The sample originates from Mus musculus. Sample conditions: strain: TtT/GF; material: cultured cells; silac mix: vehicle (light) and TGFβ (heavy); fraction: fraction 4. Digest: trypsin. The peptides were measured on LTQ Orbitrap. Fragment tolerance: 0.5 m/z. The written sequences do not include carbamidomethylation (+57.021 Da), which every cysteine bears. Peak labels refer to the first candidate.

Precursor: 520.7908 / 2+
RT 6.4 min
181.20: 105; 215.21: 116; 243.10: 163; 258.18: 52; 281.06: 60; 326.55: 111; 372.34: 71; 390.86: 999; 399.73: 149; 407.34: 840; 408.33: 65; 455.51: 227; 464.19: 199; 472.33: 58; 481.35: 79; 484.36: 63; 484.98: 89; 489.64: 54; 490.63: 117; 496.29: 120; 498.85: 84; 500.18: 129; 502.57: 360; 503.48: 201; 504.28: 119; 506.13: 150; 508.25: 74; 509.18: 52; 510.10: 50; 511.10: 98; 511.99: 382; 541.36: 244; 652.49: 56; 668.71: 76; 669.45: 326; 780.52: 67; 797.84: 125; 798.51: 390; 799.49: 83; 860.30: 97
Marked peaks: y(1) = 181.20; a(2) = 215.21; b(2) = 243.10; b(3) = 372.34; y(6)-H2O++ = 390.86; y(6)++ = 399.73; y(3) = 407.34; y(3) M+1 = 408.33; y(7)-H2O++ = 455.51; y(7)++ = 464.19; a(4) = 472.33; b(4) = 500.18; p-H2O++ = 511.99; y(4) = 541.36; y(5)-NH3 = 652.49; y(5) = 669.45; y(6)-H2O = 780.52; y(6) = 798.51; y(6) M+1 = 799.49
Proposed sequence: LEEQK[+6.0201]PER[+6.0201]
Probability: 0.99
Next best: none
Mods: a heavy SILAC label on K5 and a heavy SILAC label on R8
Elemental formula: C31[13C]12H73N13O16
Calculated monoisotopic mass: 1039.5701 Da
Share of listed intensity explained: 68%
From protein: Translationally-controlled tumor protein (Tpt1, P63028)
Protein's organism: Mus musculus
Neutral mass: 1039.567 Da
Order taken from the database: P6-E7